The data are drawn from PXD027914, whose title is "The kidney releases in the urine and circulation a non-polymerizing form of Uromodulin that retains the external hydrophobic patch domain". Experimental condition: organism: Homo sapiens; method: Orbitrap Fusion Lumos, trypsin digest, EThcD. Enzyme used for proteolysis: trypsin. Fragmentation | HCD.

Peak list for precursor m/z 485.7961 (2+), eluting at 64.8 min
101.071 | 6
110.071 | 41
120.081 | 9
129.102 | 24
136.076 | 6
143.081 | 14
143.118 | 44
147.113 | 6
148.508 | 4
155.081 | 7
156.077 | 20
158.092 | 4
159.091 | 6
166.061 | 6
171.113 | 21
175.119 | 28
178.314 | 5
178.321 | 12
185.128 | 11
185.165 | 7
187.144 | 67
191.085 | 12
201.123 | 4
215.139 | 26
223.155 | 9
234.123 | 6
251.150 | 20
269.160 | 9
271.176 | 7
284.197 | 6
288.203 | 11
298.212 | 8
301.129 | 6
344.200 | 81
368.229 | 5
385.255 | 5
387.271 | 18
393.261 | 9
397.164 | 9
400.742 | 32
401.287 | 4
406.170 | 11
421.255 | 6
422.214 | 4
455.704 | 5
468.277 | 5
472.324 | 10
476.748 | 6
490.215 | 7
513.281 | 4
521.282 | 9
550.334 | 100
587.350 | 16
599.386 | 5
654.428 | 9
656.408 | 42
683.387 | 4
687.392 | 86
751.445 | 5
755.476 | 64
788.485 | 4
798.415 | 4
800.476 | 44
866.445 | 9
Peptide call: GILHYVLR [99%]
Monoisotopic mass: 969.5760 Da | Mass error: +1.7 ppm | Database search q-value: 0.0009 | Stretches of unproven order: G1-I2
Annotation:
101.071 | 6 = n/a
110.071 | 41 = imm. H
120.081 | 9 = n/a
129.102 | 24 = n/a
136.076 | 6 = imm. Y
143.081 | 14 = n/a
143.118 | 44 = a2
147.113 | 6 = n/a
148.508 | 4 = n/a
155.081 | 7 = n/a
156.077 | 20 = n/a
158.092 | 4 = y1-NH3
159.091 | 6 = n/a
166.061 | 6 = n/a
171.113 | 21 = b2
175.119 | 28 = y1
178.314 | 5 = n/a
178.321 | 12 = n/a
185.128 | 11 = n/a
185.165 | 7 = n/a
187.144 | 67 = n/a
191.085 | 12 = n/a
201.123 | 4 = n/a
215.139 | 26 = n/a
223.155 | 9 = internal LH-CO
234.123 | 6 = n/a
251.150 | 20 = internal LH
269.160 | 9 = n/a
271.176 | 7 = y2-NH3
284.197 | 6 = b3
288.203 | 11 = y2
298.212 | 8 = n/a
301.129 | 6 = internal HY
344.200 | 81 = y5 2+
368.229 | 5 = n/a
385.255 | 5 = n/a
387.271 | 18 = y3
393.261 | 9 = a4
397.164 | 9 = n/a
400.742 | 32 = y6 2+
401.287 | 4 = n/a
406.170 | 11 = n/a
421.255 | 6 = b4
422.214 | 4 = n/a
455.704 | 5 = n/a
468.277 | 5 = n/a
472.324 | 10 = n/a
476.748 | 6 = n/a
490.215 | 7 = n/a
513.281 | 4 = internal LHYV
521.282 | 9 = n/a
550.334 | 100 = y4
587.350 | 16 = n/a
599.386 | 5 = n/a
654.428 | 9 = n/a
656.408 | 42 = n/a
683.387 | 4 = b6
687.392 | 86 = y5
751.445 | 5 = n/a
755.476 | 64 = n/a
788.485 | 4 = n/a
798.415 | 4 = n/a
800.476 | 44 = y6
866.445 | 9 = n/a